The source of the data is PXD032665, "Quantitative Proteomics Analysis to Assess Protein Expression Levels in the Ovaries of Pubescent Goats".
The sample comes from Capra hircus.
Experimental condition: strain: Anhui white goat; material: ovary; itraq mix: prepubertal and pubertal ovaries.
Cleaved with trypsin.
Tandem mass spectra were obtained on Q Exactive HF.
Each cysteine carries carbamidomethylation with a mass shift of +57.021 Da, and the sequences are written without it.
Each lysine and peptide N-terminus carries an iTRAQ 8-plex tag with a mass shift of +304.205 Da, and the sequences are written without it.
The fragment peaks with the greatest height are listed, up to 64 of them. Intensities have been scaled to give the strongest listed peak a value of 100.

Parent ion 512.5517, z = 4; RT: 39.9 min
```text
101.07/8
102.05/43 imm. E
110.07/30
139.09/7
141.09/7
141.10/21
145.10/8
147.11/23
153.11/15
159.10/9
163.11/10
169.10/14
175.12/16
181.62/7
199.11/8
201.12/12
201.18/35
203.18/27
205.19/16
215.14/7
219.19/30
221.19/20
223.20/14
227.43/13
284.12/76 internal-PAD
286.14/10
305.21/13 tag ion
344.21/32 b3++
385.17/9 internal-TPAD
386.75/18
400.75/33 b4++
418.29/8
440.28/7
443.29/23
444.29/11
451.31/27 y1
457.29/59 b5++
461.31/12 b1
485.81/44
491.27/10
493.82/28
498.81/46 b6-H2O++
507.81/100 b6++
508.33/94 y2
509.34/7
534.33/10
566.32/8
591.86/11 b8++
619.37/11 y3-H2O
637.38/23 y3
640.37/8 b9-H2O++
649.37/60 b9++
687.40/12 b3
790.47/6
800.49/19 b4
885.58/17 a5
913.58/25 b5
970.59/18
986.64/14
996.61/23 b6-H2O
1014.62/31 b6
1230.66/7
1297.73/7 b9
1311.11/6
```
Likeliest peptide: RPELLTPADLEGK
Assignment confidence: 99%
Molecular formula: C77[13C]14H155N23[15N]2O27
Monoisotopic mass: 2046.1935 Da
Neutral mass: 2046.178 Da